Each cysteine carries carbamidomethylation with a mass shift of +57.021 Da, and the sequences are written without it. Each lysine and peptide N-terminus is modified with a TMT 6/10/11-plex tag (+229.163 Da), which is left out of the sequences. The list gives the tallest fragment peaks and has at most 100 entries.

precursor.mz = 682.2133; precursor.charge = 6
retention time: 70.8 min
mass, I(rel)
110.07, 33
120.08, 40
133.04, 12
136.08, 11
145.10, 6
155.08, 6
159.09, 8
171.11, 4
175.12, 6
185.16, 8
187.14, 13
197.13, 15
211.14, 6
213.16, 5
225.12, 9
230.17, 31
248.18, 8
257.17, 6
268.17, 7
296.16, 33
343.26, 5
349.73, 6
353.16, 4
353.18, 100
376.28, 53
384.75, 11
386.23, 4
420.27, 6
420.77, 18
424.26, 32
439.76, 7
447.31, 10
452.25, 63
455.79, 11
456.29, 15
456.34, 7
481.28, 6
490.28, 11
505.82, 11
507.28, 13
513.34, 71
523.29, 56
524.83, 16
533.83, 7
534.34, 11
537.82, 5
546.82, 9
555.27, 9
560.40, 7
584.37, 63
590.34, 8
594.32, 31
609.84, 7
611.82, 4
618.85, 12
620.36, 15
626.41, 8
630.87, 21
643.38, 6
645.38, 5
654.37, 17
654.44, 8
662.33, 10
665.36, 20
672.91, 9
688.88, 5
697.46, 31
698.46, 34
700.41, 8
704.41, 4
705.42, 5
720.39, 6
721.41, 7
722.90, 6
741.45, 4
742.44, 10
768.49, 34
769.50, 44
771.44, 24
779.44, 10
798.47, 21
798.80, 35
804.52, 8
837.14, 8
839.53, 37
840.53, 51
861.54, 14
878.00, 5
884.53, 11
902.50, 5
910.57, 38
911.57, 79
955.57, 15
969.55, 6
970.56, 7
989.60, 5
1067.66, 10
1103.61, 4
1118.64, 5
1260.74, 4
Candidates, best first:
#1 AAQIGAHTLSGACLDPAAFKELFPDWKEK	highly likely
Mods: only the fixed ones
Theoretical neutral mass: 4087.2376 Da
Cleavages seen: 13 of 28
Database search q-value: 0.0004
From protein: Electron transfer flavoprotein-ubiquinone oxidoreductase, mitochondrial (Etfdh, Q921G7)
Species: Mus musculus
Order taken from the database: A1-A6, C13-D15, P16-A17, A18-L22, P24-D25, W26-E28
Identified fragments:
y1 +K 376.28
y4++ +WKE 524.83
y6 +PD 1260.74
y6++ 630.87
y7++ +F 704.41
y12+++ 742.44
y14+++ +PA 798.47
b6 741.45
b7++ +H 439.76
b8++ +T 490.28
b9++ +L 546.82
b10++ +S 590.34
b11++ +G 618.85
b12++ +A 654.37
b8-H2O++ 481.28
b9-H2O++ 537.82
b11-H2O++ 609.84
imm(H) 110.07
imm(F) 120.08
imm(C(cam)) 133.04
imm(W) 159.09
tag ion 230.17
y14+++ isotope 798.80
Probably co-isolated: VEIEAIAVQGPFIKA, 3+, precursor 681.75. Ions: y2 447.31, y3 560.40, b4 700.41, b5 771.44, y5 804.52, y6 861.54, b6 884.53, b7 955.57, y7 989.60

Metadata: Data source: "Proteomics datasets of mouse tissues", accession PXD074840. The origin of the sample is Mus musculus. Sample conditions: strain: C57BL/6N; sex: male and female mixed in TMT set. The protease used was trypsin. Run on Orbitrap Exploris 240, fragmented with HCD.